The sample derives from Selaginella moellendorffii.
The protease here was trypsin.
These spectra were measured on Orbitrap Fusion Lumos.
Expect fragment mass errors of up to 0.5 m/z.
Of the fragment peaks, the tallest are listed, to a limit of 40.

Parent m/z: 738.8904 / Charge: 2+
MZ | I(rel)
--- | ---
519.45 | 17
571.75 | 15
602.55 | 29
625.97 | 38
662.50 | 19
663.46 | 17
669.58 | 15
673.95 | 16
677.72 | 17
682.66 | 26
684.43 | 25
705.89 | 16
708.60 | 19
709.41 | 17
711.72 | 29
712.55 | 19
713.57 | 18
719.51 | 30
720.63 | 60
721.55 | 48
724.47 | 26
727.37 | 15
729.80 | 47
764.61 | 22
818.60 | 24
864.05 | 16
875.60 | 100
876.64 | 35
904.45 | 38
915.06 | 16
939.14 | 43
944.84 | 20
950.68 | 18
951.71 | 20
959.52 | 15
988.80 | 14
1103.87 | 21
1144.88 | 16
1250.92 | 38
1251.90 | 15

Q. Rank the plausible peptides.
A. ILFDIGGVVDDWK (confidence 99%)

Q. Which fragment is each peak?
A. 875.60 y8, 729.80 precursor-H2O 2+, 1250.92 y11, 625.97 y11 2+, 876.64 y8 13C, 602.55 b5, 682.66 y12 2+, 818.60 y7, 662.50 y5, 1144.88 b11, 1251.90 y11 13C, 988.80 y9

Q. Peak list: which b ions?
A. b5 and b11.

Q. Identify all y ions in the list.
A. y5, y7, y8, y9, y11 and y12.

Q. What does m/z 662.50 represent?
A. Ion: y5. m/z: 662.50. Corresponds to the last 5 residues (VDDWK), charge 1+.